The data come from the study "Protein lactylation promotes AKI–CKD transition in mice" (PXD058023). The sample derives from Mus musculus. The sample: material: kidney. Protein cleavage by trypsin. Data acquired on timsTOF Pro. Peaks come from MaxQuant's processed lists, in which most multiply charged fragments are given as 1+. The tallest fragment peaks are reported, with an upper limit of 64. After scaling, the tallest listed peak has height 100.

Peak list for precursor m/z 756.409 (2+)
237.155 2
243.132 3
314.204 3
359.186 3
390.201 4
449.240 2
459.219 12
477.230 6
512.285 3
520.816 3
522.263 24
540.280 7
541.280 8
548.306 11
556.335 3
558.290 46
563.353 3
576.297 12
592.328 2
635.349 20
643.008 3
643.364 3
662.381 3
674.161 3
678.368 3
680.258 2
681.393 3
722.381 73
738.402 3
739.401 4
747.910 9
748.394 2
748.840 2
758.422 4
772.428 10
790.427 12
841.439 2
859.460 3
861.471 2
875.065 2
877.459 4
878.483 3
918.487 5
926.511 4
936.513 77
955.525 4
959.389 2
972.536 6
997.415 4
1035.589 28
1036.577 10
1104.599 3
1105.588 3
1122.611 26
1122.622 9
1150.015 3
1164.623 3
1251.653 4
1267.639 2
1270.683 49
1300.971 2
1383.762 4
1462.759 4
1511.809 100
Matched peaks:
  522.26 y4
  635.35 y5 +L
  722.38 y6 +S
  936.51 y7 +K[hydroxyisobutyryl]
  1035.59 y8 +V
  1122.61 y9 +S
  243.13 b2 +EL
  390.20 b3 +F
  477.23 b4 +S
  576.30 b5 +V
  790.43 b6 +K[hydroxyisobutyryl]
  877.46 b7 +S
  918.49 y7-H2O
  1104.60 y9-H2O
  1105.59 y9-NH3
  1251.65 y10-H2O
  459.22 b4-H2O
  558.29 b5-H2O
  772.43 b6-H2O
  859.46 b7-H2O
  972.54 b8-H2O
  449.24 a4
  548.31 a5
  1511.81 parent
  314.20 int VK[hydroxyisobutyryl]
Match: ELFSVK[hydroxyisobutyryl]SLFEAR
Confidence: 90%
Lower-ranked matches: none close
Modifications: hydroxyisobutyrylation on K6 | Molecular formula: C70H110N16O21 | Calculated monoisotopic mass: 1510.8031 Da | Matched intensity: 72% | Bonds covered: 7 of 11 | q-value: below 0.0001 | Source protein: Small ribosomal subunit protein uS2m (Mrps2, Q924T2) | Species: Mus musculus | Precursor neutral mass: 1510.803 Da